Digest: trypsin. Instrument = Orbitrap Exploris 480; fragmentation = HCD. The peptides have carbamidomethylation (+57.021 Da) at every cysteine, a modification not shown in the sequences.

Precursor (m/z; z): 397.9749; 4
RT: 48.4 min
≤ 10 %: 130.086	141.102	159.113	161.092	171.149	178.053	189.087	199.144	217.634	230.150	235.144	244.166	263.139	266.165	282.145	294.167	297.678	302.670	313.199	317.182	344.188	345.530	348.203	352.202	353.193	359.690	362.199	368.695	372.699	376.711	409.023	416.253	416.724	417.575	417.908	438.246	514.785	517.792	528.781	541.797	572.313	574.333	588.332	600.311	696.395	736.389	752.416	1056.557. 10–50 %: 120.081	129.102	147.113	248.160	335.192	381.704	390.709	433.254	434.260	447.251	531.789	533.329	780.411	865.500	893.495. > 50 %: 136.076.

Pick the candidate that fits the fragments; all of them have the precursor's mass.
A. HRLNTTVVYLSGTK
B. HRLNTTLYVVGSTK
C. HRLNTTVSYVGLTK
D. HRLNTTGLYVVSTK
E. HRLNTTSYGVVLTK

Answer: D
Count the b and y ions that match: 4 for A, 5 for B, 4 for C, 15 for D and 4 for E.

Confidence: very high, 99%
Identified fragments: y1 = 147.113; y2 = 248.160; y3 = 335.192; y4 = 434.260; y4^2 = 217.634; y5 = 533.329; y6 = 696.395; b2 = 294.167; b6^2 = 362.199; b7 = 780.411; b7^2 = 390.709; b8 = 893.495; b8^2 = 447.251; b9 = 1056.557; b9^2 = 528.781; y1-H2O = 129.102; y1-NH3 = 130.086; y2-H2O = 230.150; y3-H2O = 317.182; y4-H2O = 416.253; b5-H2O^2 = 302.670; b6-H2O^2 = 353.193; b7-H2O^2 = 381.704; b8-H2O^2 = 438.246; a7 = 752.416; a8 = 865.500; internal ST-CO = 161.092; internal VV-CO = 171.149; internal ST = 189.087; internal VV = 199.144; internal YV-CO = 235.144; internal YV = 263.139; imm(Y) = 136.076